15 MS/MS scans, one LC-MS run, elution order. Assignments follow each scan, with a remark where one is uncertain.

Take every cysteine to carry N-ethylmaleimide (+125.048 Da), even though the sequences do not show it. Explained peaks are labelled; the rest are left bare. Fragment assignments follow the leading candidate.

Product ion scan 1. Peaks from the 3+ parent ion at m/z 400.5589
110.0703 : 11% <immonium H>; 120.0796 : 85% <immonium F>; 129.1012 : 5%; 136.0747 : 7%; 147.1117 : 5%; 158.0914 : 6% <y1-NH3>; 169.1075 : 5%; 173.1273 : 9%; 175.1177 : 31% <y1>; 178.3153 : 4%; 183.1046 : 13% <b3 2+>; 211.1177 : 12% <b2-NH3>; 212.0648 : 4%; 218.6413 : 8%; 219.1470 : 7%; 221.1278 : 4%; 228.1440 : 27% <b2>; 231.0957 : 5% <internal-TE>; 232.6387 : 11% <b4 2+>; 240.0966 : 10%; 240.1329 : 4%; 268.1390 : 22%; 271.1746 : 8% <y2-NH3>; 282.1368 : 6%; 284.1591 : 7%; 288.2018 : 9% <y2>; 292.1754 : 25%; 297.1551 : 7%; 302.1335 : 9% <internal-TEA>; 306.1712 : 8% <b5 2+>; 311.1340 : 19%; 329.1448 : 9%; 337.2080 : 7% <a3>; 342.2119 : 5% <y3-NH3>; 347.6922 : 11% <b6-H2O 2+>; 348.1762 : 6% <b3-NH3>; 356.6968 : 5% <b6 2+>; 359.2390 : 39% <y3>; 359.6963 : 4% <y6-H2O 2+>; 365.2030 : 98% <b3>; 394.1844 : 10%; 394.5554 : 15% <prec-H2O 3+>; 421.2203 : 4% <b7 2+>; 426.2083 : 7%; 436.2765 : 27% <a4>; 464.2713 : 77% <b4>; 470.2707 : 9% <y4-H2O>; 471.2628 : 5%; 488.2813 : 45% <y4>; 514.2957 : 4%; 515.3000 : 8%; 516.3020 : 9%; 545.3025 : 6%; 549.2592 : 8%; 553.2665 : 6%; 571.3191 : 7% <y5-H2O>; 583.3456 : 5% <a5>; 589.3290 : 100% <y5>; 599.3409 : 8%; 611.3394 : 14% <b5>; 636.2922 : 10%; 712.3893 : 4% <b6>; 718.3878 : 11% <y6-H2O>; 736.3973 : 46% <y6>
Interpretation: ARHVFTEALR
ID confidence: 0.99
Elemental formula: C53H86N18O14
Monoisotopic mass: 1198.6571 Da
Precursor error: -1.8 ppm
Observed mass: 1198.655 Da
Order not fixed by the main ion series: A1-R2

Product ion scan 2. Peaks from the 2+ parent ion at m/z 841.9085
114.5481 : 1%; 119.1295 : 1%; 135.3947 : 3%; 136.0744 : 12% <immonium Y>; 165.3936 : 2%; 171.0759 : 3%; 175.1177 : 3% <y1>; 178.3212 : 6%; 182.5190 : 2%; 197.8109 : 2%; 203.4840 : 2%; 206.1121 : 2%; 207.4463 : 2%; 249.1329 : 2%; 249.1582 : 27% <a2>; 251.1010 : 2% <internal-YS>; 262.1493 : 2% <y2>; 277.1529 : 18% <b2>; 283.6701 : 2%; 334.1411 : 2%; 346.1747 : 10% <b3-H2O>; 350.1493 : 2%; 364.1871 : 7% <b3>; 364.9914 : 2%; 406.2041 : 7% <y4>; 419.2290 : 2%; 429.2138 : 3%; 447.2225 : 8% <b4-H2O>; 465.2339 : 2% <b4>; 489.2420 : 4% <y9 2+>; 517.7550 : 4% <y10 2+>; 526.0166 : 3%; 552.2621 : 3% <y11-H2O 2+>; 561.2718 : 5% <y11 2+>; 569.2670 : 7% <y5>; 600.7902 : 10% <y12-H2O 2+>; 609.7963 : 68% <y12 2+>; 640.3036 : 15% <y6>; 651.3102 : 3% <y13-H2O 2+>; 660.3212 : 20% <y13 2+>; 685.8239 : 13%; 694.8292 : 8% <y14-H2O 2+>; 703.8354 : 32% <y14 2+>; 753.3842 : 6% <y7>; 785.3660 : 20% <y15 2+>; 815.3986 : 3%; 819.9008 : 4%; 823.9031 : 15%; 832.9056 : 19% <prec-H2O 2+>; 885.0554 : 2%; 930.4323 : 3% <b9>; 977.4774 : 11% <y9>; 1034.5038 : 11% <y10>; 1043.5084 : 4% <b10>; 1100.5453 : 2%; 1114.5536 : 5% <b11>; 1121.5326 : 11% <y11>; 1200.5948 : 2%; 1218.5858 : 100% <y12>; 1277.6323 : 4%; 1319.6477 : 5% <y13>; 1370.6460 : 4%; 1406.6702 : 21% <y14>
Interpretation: LYSTPSGHSIAYGSSR
ID confidence: 0.99
Elemental formula: C73H111N21O25
Monoisotopic mass: 1681.8060 Da
Precursor error: -2.1 ppm
Observed mass: 1681.802 Da
Order not fixed by the main ion series: H8-S9, G13-S14

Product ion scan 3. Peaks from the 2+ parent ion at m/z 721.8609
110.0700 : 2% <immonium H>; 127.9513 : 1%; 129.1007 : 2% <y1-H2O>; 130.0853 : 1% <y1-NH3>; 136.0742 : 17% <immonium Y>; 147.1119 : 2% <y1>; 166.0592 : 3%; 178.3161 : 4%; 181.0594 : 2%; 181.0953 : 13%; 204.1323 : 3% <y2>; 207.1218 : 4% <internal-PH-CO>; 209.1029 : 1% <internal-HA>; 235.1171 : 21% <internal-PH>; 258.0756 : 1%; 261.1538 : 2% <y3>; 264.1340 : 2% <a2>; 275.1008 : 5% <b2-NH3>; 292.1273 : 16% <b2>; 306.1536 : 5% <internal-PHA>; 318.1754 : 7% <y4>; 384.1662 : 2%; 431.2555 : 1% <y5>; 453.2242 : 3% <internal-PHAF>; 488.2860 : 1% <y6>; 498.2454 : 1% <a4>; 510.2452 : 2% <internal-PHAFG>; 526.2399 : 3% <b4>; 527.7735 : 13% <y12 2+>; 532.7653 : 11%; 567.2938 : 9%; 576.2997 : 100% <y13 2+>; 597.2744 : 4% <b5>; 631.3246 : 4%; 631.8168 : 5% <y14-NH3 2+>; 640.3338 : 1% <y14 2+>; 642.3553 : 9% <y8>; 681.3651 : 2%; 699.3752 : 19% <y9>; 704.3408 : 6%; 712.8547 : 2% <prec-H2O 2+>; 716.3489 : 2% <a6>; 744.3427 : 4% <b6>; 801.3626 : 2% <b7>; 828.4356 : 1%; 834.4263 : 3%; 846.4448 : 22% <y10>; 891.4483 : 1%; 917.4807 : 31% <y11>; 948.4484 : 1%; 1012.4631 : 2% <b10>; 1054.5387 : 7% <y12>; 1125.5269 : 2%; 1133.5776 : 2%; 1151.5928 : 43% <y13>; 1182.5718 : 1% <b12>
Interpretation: YQPHAFGPGGIGGGK
ID confidence: 0.99
Elemental formula: C66H95N19O18
Monoisotopic mass: 1441.7102 Da
Precursor error: -2.1 ppm
Observed mass: 1441.707 Da
Order not fixed by the main ion series: P8-G9

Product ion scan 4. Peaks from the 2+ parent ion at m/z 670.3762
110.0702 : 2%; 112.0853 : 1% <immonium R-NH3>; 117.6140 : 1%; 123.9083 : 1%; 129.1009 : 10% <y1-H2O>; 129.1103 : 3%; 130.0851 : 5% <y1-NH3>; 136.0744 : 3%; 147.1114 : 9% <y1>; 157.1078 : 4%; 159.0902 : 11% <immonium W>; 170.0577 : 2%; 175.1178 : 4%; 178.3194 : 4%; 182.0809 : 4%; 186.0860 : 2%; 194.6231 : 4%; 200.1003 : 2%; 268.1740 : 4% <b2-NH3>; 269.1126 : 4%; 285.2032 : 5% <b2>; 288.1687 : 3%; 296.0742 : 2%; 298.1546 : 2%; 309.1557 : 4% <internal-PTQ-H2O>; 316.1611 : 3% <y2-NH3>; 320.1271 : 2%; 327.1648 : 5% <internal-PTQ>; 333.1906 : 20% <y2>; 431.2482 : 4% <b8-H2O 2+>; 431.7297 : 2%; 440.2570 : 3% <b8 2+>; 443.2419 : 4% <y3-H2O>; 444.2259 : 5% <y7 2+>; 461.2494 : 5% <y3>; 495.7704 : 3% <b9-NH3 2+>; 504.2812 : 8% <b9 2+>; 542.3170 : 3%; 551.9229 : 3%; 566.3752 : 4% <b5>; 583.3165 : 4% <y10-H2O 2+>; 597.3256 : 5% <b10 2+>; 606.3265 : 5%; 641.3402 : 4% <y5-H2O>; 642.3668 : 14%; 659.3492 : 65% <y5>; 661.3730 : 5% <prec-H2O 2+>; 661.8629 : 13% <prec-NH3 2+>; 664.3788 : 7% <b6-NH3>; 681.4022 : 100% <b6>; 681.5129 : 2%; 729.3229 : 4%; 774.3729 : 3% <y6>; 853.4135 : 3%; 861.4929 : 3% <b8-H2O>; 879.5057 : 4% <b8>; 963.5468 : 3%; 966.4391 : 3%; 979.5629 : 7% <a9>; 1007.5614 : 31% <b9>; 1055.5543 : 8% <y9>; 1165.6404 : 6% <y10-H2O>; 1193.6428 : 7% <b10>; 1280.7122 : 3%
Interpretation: RKPALDPTQWK
ID confidence: 0.99
Elemental formula: C61H98N18O16
Monoisotopic mass: 1338.7408 Da
Precursor error: -2.2 ppm
Observed mass: 1338.738 Da
Order not fixed by the main ion series: R1-K2, P3-A4, P7-T8

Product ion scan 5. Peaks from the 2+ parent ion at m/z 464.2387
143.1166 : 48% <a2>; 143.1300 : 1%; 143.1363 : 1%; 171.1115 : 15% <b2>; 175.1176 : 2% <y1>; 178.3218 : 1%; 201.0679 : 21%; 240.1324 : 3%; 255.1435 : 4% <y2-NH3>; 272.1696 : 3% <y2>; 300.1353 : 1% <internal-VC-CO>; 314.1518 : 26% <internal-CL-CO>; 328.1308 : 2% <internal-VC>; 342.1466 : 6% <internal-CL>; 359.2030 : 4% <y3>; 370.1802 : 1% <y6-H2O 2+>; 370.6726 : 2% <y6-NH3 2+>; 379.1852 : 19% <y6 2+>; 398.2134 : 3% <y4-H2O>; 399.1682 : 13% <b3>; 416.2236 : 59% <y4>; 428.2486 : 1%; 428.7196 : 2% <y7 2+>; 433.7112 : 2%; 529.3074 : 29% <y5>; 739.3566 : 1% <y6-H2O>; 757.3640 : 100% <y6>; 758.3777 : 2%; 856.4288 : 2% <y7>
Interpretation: AVCLGSPR
ID confidence: 0.99
Elemental formula: C39H66N12O12S
Monoisotopic mass: 926.4644 Da
Precursor error: -1.7 ppm
Observed mass: 926.463 Da
Order not fixed by the main ion series: none

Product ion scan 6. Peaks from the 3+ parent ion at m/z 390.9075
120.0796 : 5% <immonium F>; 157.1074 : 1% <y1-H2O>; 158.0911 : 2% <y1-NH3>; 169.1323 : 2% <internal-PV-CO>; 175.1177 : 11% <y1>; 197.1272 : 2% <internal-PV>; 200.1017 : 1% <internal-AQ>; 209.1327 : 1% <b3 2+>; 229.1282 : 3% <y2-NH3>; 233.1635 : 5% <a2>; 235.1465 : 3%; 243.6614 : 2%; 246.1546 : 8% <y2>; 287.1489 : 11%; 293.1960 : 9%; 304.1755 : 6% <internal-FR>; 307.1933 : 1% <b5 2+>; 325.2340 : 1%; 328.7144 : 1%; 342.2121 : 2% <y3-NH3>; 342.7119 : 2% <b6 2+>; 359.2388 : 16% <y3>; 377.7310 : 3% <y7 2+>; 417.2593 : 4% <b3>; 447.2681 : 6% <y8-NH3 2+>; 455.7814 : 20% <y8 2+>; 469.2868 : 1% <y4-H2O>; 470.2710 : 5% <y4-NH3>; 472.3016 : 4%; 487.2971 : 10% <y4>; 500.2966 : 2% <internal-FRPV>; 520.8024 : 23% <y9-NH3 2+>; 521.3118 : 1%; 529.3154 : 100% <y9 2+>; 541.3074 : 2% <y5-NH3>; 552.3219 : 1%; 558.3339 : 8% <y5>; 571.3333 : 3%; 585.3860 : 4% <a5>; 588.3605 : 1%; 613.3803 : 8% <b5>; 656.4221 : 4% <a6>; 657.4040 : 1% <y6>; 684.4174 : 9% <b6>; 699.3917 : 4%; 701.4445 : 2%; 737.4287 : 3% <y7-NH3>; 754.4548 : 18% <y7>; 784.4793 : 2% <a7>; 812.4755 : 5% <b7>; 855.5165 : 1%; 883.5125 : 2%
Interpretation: IFRPVAQLAR
ID confidence: 0.99
Elemental formula: C54H91N17O12
Monoisotopic mass: 1169.7033 Da
Precursor error: -2.3 ppm
Observed mass: 1169.701 Da
Order not fixed by the main ion series: none

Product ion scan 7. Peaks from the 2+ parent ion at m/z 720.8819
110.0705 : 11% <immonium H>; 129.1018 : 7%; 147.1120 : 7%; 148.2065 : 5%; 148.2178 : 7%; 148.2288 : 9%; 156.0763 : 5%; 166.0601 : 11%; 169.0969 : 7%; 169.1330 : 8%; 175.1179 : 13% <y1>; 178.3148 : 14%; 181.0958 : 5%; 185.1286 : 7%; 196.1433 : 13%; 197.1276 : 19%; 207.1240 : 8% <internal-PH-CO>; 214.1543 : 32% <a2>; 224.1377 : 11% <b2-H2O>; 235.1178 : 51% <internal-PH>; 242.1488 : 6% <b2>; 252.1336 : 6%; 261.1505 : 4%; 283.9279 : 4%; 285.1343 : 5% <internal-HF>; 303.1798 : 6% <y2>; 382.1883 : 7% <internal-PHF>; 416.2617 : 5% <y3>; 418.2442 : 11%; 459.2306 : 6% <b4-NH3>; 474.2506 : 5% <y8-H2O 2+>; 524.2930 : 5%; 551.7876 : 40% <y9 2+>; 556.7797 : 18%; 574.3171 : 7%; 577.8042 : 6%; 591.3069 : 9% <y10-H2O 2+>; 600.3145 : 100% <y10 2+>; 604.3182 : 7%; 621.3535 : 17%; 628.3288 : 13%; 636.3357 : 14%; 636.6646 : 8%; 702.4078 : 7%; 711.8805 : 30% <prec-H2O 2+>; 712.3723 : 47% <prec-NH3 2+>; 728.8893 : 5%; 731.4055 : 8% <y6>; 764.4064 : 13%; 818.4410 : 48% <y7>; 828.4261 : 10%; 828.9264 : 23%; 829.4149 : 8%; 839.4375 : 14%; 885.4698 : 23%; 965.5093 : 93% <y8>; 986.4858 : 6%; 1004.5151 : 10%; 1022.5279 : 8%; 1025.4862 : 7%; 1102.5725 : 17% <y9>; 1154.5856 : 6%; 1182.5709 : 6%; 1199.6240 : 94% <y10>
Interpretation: QIPHFSSEVIQR
ID confidence: 0.99
Elemental formula: C64H101N19O19
Monoisotopic mass: 1439.7521 Da
Precursor error: -2.0 ppm
Observed mass: 1439.749 Da
Order not fixed by the main ion series: Q1-I2, S7-V9

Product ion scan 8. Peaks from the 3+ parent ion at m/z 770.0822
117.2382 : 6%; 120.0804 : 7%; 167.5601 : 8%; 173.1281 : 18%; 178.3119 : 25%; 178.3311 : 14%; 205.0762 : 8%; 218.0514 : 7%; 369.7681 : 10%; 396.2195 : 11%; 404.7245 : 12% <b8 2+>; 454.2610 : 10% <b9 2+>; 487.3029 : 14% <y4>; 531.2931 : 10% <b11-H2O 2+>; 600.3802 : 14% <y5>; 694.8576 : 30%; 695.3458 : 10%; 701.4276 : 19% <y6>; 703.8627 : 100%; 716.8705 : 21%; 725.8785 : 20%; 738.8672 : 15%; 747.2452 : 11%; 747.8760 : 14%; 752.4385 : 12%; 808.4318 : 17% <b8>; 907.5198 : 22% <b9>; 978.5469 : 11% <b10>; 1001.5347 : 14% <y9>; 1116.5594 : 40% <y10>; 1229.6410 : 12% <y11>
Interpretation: IRGPQGQAVATLDDNATLAQLR
ID confidence: 0.90
Elemental formula: C97H166N32O33
Monoisotopic mass: 2307.2295 Da
Precursor error: -2.0 ppm
Species: Rhodotorula toruloides
Observed mass: 2307.225 Da
Order not fixed by the main ion series: I1-A8, D14-A16, A19-R22

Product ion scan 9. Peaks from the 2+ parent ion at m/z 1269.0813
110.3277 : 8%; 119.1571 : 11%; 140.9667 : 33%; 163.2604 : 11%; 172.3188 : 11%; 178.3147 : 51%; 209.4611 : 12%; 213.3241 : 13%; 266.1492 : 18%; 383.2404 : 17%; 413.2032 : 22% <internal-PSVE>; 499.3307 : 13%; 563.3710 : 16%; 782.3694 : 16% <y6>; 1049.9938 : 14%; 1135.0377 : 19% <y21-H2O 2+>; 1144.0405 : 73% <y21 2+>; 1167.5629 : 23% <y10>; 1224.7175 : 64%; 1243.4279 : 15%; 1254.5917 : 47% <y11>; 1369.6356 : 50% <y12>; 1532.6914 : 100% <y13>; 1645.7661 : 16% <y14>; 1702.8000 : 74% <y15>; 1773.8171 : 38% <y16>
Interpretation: YSPSVETAGIYDSSANLNQMAYR
ID confidence: 0.90
Elemental formula: C109H165N29O39S
Monoisotopic mass: 2536.1540 Da
Precursor error: -2.4 ppm
Species: Rhodotorula toruloides
Observed mass: 2536.148 Da
Order not fixed by the main ion series: Y1-S2, P3-T7, S14-L17, N18-R23

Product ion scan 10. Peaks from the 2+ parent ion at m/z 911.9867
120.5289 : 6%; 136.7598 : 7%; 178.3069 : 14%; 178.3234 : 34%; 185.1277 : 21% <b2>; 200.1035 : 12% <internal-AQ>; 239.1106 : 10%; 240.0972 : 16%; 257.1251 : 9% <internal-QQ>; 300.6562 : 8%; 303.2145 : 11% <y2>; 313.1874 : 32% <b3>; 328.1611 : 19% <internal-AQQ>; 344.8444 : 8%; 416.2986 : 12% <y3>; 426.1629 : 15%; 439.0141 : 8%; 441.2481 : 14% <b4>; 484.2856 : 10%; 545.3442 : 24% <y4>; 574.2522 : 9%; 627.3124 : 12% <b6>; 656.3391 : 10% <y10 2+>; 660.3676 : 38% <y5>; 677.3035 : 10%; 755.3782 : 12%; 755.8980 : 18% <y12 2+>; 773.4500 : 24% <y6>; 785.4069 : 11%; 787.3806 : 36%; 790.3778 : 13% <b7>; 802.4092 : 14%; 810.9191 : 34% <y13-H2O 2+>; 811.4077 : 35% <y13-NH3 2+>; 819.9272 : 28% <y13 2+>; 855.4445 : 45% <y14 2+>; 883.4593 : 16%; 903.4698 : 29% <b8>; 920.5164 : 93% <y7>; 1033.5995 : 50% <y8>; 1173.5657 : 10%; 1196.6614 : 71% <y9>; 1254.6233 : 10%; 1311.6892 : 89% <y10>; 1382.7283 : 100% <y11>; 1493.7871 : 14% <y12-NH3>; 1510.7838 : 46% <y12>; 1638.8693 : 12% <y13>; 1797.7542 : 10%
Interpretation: IAQQADYIFIDEIRK
ID confidence: 0.99
Elemental formula: C83H131N21O25
Monoisotopic mass: 1821.9625 Da
Precursor error: -2.0 ppm
Observed mass: 1821.959 Da
Order not fixed by the main ion series: R14-K15

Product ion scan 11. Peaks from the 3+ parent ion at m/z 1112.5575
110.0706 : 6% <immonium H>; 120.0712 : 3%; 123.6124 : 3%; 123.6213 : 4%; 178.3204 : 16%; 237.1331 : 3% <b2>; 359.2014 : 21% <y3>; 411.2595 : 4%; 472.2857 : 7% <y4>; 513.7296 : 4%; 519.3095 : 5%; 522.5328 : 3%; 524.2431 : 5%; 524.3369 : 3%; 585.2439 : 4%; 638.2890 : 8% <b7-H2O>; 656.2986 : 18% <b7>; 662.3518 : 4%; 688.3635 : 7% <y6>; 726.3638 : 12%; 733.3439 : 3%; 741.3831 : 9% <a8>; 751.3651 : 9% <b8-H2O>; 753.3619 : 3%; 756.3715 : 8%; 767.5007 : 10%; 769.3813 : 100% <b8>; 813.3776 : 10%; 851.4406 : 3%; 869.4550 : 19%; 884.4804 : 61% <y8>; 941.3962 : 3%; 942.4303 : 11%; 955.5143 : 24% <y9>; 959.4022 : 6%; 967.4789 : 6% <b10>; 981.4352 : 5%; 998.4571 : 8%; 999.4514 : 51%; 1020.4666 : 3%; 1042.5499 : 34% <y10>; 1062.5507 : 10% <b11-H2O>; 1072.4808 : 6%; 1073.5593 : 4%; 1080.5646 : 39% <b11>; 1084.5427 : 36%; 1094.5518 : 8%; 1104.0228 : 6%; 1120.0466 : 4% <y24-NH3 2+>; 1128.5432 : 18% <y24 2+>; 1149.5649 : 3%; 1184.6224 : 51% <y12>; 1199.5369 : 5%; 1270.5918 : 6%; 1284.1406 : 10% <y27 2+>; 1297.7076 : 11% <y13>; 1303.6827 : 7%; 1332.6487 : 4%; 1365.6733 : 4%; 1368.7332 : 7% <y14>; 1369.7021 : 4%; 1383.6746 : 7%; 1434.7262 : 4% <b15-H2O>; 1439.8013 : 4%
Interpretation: HVSSSSAIPTLPSTSASNGDAAIAASAPVSELPSR
ID confidence: 0.90
Elemental formula: C140H231N41O53
Monoisotopic mass: 3334.6641 Da
Precursor error: -4.0 ppm
Observed mass: 3334.651 Da
Order not fixed by the main ion series: H1-V2, S3-A7, P9-T10, P12-A21, P28-V29, S30-E31, P33-R35

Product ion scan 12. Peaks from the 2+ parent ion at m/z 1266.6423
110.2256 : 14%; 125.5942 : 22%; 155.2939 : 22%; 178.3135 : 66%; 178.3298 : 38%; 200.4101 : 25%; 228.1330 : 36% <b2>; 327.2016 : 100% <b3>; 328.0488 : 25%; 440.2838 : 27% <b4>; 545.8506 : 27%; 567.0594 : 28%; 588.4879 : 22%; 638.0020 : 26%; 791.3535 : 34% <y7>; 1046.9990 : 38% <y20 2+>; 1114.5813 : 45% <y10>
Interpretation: NIVIPTTYAGSEATPIIGQTENDK
ID confidence: 0.60
Other contenders: something else (0.40)
Observed mass: 2531.270 Da

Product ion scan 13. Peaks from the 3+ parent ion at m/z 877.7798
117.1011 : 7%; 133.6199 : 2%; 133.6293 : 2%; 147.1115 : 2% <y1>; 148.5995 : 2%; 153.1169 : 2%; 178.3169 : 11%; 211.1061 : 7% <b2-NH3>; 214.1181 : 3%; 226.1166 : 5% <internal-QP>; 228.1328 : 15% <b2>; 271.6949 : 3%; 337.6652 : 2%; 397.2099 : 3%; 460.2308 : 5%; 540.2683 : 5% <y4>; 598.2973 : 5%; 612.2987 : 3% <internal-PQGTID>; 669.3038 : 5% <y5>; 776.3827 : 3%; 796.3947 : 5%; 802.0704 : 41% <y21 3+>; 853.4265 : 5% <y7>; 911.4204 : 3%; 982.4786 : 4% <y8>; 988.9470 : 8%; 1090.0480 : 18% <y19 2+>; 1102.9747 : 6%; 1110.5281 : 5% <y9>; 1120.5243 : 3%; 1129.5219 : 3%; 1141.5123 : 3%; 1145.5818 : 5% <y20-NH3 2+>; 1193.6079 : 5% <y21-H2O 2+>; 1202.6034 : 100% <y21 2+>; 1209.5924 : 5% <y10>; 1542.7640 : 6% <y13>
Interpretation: VQPQGTIDLHGLYVQEAIEYTEK
ID confidence: 0.90
Elemental formula: C118H183N29O39
Monoisotopic mass: 2630.3228 Da
Precursor error: -2.0 ppm
Observed mass: 2630.318 Da
Order not fixed by the main ion series: V1-Q2, P3-Q4, G5-H10, G11-Y13, A17-I18, Y20-E22

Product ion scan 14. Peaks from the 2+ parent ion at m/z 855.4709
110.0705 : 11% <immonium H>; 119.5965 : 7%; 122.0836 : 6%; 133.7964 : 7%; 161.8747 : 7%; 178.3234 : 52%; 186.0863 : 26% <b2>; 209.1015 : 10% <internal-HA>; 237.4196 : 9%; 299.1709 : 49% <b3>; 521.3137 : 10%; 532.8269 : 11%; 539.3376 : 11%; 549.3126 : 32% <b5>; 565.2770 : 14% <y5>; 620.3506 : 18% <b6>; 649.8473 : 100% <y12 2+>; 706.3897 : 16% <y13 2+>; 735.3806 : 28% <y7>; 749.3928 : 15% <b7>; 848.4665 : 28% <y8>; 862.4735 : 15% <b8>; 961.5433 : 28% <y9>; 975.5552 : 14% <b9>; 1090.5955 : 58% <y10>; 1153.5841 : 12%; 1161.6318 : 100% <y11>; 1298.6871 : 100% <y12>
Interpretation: ANLIHAEILAVTSAMR
ID confidence: 0.99
Elemental formula: C74H128N22O22S
Monoisotopic mass: 1708.9294 Da
Precursor error: -1.3 ppm
Observed mass: 1708.927 Da
Order not fixed by the main ion series: A1-N2, A10-V11, T12-R16

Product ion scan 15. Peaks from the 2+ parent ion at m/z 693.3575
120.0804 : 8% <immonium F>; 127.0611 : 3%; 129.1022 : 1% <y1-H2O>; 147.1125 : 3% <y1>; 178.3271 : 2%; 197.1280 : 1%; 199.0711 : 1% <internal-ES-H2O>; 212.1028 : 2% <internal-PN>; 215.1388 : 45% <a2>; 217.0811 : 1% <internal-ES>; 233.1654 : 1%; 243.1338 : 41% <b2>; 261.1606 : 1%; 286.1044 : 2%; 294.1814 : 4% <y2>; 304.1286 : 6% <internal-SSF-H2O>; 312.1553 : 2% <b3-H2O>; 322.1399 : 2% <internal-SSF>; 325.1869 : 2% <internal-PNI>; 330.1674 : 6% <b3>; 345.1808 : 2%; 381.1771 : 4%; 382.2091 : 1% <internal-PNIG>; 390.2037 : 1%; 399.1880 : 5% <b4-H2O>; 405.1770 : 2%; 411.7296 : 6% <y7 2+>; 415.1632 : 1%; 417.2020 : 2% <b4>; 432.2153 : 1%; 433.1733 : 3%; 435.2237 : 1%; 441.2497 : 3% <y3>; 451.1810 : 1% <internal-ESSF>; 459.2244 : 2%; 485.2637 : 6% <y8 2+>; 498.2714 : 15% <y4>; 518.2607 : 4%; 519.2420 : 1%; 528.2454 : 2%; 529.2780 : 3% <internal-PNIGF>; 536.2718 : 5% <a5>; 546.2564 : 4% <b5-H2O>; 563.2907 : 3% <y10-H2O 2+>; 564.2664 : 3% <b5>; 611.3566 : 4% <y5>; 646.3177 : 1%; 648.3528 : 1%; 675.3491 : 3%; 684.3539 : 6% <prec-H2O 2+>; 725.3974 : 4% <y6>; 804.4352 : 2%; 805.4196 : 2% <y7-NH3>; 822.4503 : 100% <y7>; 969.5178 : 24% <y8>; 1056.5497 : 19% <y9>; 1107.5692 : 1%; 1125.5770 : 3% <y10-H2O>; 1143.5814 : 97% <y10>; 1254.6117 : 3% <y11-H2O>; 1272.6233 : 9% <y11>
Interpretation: LESSFPNIGFFK
ID confidence: 0.99
Elemental formula: C67H96N14O18
Monoisotopic mass: 1384.7027 Da
Precursor error: -1.6 ppm
Observed mass: 1384.700 Da
Order not fixed by the main ion series: none

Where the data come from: Species in the dataset: Yarrowia lipolytica and Rhodotorula toruloides. Conditions of this sample: strain: IFO0880; material: cells; method: label-free data-dependent acquisition, Orbitrap Fusion Lumos. Digestion: trypsin. Note that fragmentation was by HCD.